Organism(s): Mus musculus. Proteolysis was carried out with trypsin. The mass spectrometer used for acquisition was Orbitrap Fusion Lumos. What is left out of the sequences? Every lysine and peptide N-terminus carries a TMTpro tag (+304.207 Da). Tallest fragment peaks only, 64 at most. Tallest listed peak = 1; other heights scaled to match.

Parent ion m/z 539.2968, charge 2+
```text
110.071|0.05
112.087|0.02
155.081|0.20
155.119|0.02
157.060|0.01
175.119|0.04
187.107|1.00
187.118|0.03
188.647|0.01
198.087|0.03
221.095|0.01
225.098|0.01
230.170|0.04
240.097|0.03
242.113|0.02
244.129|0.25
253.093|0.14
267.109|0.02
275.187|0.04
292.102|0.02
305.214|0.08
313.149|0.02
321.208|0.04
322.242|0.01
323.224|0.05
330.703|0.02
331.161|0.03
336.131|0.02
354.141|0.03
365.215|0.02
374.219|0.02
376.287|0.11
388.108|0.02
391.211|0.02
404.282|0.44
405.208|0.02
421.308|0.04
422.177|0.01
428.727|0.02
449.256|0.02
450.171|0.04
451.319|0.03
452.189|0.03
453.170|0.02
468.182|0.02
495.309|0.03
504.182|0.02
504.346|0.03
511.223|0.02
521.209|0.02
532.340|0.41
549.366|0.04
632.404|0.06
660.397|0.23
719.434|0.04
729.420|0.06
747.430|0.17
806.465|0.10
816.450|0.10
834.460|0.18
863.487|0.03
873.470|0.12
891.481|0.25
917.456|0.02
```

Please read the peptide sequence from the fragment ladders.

Precursor m/z 539.2968, charge 2+, neutral mass 1076.579 Da.

The y series goes from the C-terminus, and its starting value is water plus a proton (19.018):
y2 187.107: +168.089 = a gap that fits A + P (order open)
y3 244.129: +57.022 = G
y4 331.161: +87.032 = S
Taking the last y ion from MH+ leaves 746.43 = a gap that this step does not resolve

The b ions, taken from the N-terminus, build up from a proton (1.007):
b1 404.282: +403.275 = V with the terminal +304.21
b2 532.340: +128.058 = Q
b3 660.397: +128.057 = Q
b4 747.430: +87.033 = S
b5 834.460: +87.030 = S
b6 891.481: +57.021 = G
The whole peptide (MH+ - H2O) lies 168.09 above the last b ion, matching a gap that fits A + P (order open)

The steps fix VQQSSG[168.089], where a mass stands for residues that they leave open.

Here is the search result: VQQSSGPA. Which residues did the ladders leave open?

168.089 = PA (calculated 168.090)
Total: 1076.579 Da calculated, 1076.579 Da from the precursor.

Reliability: near certain, 99%
Peak assignments: 187.107 y(2), 404.282 b(1), 532.340 b(2), 891.481 b(6), 244.129 y(3), 660.397 b(3), 155.081 internal GP, 834.460 b(5), 747.430 b(4), 873.470 b(6)-H2O, 376.287 a(1), 816.450 b(5)-H2O, 806.465 a(5), 305.214 cleaved tag, 729.420 b(4)-H2O, 632.404 a(3), 719.434 a(4), 331.161 y(4), 863.487 a(6), 504.346 a(2), 242.113 internal SGP, 313.149 y(4)-H2O